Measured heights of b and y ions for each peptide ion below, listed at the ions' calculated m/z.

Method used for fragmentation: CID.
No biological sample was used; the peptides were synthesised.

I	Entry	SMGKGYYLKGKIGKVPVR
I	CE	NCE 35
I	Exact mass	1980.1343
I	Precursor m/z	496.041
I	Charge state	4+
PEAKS
1) 175.119 <1> y1
2) 186.124 <3> y3++
3) 219.080 <2> b2
4) 361.245 <1> y10+++
5) 371.240 <18> y3
6) 384.758 <2> y7++
7) 398.940 <2> y11+++
8) 453.294 <2> y12+++
9) 470.309 <7> y4
10) 477.316 <9> y9++
11) 504.618 <10> b14+++
12) 526.656 <13> y14+++
13) 537.641 <23> b15+++
14) 541.364 <7> y10++
15) 569.354 <3> y15+++
16) 569.992 <3> b16+++
17) 588.361 <100> y16+++
18) 597.906 <3> y11++
19) 598.404 <3> y5
20) 603.015 <3> b17+++
21) 632.041 <5> y17+++
22) 655.425 <3> y6
23) 679.438 <3> y12++
24) 756.424 <2> b14++
25) 768.509 <1> y7
26) 787.344 <3> b7
27) 789.480 <10> y14++
28) 805.958 <2> b15++
29) 900.428 <2> b8

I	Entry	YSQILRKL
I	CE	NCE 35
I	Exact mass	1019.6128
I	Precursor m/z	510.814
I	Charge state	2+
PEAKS
1) 251.103 <17> b2
2) 260.197 <13> y2
3) 321.737 <2> y5++
4) 379.161 <24> b3
5) 381.219 <3> b6++
6) 385.766 <39> y6++
7) 416.298 <42> y3
8) 429.282 <100> y7++
9) 445.266 <44> b7++
10) 492.245 <31> b4
11) 529.382 <93> y4
12) 605.329 <5> b5
13) 642.466 <84> y5
14) 761.430 <31> b6
15) 770.525 <48> y6
16) 857.557 <14> y7
17) 889.525 <9> b7

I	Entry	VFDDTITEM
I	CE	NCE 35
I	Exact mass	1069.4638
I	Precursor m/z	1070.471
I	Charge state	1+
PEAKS
1) 362.171 <3> b3
2) 380.149 <2> y3
3) 477.198 <14> b4
4) 493.233 <2> y4
5) 578.246 <12> b5
6) 594.280 <3> y5
7) 691.330 <63> b6
8) 709.307 <2> y6
9) 792.377 <19> b7
10) 824.334 <2> y7
11) 921.420 <100> b8

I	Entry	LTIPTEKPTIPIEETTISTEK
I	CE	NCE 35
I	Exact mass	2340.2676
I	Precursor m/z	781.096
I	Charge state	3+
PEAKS
1) 377.203 <4> y3
2) 390.211 <2> y7++
3) 464.235 <6> y4
4) 547.826 <2> b10++
5) 577.319 <8> y5
6) 596.353 <2> b11++
7) 624.322 <59> y11++
8) 652.895 <4> b12++
9) 655.366 <3> b6
10) 678.367 <5> y6
11) 680.864 <2> y12++
12) 717.416 <6> b13++
13) 832.461 <2> b15++
14) 843.962 <2> y15++
15) 880.514 <2> b8
16) 882.985 <2> b16++
17) 908.457 <7> y8
18) 939.527 <4> b17++
19) 959.007 <5> y17++
20) 981.562 <1> b9
21) 983.043 <5> b18++
22) 1007.533 <100> y18++
23) 1037.500 <9> y9
24) 1064.075 <8> y19++
25) 1094.646 <30> b10
26) 1114.599 <1> y20++
27) 1150.584 <3> y10
28) 1247.637 <9> y11
29) 1304.782 <2> b12